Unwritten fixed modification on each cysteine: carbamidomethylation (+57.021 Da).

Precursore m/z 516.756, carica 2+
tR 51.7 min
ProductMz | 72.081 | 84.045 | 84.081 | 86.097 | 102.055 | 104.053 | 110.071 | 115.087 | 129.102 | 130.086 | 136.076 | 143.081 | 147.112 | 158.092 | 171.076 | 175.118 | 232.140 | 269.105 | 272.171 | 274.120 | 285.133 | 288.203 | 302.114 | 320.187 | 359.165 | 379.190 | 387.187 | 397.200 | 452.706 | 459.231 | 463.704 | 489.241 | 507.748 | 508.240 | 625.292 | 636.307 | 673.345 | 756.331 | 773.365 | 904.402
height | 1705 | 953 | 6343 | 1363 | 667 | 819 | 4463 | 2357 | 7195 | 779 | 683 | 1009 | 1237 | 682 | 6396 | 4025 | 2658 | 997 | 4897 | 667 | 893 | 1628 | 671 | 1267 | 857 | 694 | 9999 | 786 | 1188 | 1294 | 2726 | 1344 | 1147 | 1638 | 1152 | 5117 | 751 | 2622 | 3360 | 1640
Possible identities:
1. KMHFQEGR [near certain, 99%]
Calculated mass: 1031.4971 Da
Matched intensity: 54%
Protein match: Cdc42-interacting protein 4 (TRIP10, Q15642)
Organism: Homo sapiens
Observed mass: 1031.497 Da
Peak labels:
- Imm-E-H2O, 84.045
- Imm-K-NH3, 84.081
- Imm-E, 102.055
- Imm-M, 104.053
- Imm-H, 110.071
- y1-NH3, 158.092
- y1, 175.118
- y2, 232.140
- int. MH, 269.105
- int. HF, 285.133
- b3-H2O, 379.190
- y6++, 387.187
- b3, 397.200
- y7++, 452.706
- y4, 489.241
- p-H2O++, 507.748
- p-NH3++, 508.240
- y5, 636.307
- y6, 773.365
- y7, 904.402

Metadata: Sample origin: Homo sapiens. Experimental condition: material: glioblastoma cell line cells. Method used for fragmentation: HCD.